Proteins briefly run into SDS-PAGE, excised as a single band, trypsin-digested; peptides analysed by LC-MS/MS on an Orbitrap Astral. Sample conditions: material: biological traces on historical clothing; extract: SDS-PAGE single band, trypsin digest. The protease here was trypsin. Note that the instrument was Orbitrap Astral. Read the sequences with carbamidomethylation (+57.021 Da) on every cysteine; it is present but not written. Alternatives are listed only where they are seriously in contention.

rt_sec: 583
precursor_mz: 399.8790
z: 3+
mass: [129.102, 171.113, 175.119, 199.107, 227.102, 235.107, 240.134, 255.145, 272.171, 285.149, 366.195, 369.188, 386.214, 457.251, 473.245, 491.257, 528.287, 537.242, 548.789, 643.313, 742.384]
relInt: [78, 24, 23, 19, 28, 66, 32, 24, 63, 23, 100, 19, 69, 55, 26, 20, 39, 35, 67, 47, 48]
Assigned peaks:
171.113,a2
175.119,y1
199.107,b2
227.102,internal PE
255.145,y2-NH3
272.171,y2
366.195,y10 3+
369.188,y3-NH3
386.214,y3
457.251,y4
491.257,y9-H2O 2+
528.287,y5
548.789,y10 2+
643.313,y6
742.384,y7
Candidates, best first:
  TPEKVDAANPR	confident, 99%
Mods: none
Calculated mass: 1196.6149 Da
Mass error: +0.2 ppm
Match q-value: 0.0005
Stretches of unproven order: E3-K4